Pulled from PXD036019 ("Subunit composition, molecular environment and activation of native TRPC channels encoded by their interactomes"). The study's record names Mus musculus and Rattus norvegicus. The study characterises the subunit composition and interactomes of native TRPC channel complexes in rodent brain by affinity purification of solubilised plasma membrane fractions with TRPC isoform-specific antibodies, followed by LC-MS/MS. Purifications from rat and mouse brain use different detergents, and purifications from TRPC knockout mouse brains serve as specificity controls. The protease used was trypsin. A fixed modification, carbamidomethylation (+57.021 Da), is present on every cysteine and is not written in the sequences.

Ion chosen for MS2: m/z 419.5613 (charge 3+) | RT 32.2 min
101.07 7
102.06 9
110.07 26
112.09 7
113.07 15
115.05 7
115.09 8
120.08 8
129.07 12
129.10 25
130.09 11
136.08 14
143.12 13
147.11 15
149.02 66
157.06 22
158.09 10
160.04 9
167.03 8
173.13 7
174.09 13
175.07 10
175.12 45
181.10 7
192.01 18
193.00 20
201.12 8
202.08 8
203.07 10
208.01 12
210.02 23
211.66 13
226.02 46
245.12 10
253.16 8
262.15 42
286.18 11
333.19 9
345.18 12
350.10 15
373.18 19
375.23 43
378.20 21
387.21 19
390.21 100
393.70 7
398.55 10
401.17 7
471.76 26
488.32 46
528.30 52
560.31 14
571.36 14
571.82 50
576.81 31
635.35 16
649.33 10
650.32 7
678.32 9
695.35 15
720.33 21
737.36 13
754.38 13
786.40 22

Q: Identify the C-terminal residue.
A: The residue is arginine (R).

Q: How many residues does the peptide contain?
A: Its length is 12 residues.

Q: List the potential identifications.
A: NSLRPEGLGASR [99%]

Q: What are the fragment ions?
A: 175.12 y1; 262.15 y2; 333.19 y3; 390.21 y4; 560.31 y6; 345.18 y7++; 786.40 y8; 393.70 y8++; 471.76 y9++; 528.30 y10++; 571.82 y11++; 202.08 b2; 754.38 b7; 158.09 y1-NH3; 245.12 y2-NH3; 737.36 b7-NH3; 174.09 a2; 102.06 imm. E; 112.09 imm. R-NH3

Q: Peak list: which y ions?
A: y1, y2, y3, y4, y6, y7, y8, y9, y10 and y11.

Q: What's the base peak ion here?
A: Ion y4 is the peak at m/z 390.21: the last 4 residues (GASR), charge 1+.

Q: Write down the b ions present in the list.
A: b2 and b7.